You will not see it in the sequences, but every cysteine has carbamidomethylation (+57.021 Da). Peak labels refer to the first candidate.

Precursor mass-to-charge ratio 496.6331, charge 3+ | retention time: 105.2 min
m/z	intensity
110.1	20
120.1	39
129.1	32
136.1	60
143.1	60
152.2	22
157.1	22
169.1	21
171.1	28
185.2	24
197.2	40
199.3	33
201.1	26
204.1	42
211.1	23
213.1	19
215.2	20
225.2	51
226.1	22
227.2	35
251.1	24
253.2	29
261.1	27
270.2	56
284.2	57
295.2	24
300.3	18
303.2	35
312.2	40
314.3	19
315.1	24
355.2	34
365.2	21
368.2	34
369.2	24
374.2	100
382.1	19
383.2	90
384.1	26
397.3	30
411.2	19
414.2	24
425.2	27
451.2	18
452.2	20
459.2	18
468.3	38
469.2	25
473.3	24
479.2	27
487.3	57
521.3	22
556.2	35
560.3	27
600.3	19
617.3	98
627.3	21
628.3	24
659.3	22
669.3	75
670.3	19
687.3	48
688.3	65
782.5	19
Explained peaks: 204.1 [y2], 303.2 [y3], 152.2 [y3^2+], 473.3 [y5], 560.3 [y6], 617.3 [y7], 211.1 [b2], 487.3 [b4], 600.3 [b5], 687.3 [b6], 129.1 [y1-18], 669.3 [b6-18], 782.5 [b7-18], 659.3 [a6], 374.2 [y4 or b3], 688.3 [y8 or y14^2+], 136.1 [Y immonium], 670.3 [b6-18 isotope]
Putative peptide: IPYIISIAGSVAVGK
Conf.: very high, 99%
Modified residues: none | Molecular formula: C70H118N16O19 | Calculated mass: 1486.8759 Da | Error: +1.0 ppm | Bonds covered: 9 of 14 | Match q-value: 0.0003 | Neutral mass: 1486.877 Da

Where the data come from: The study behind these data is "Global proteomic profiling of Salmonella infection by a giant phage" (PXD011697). Species of origin: Salmonella phage SPN3US. Recorded for this sample: material: cells; medium: M9CA medium with glucose. The digesting enzyme was trypsin. The data come from Orbitrap Fusion Lumos. Low-resolution MS/MS; allow 0.5 m/z on fragment masses.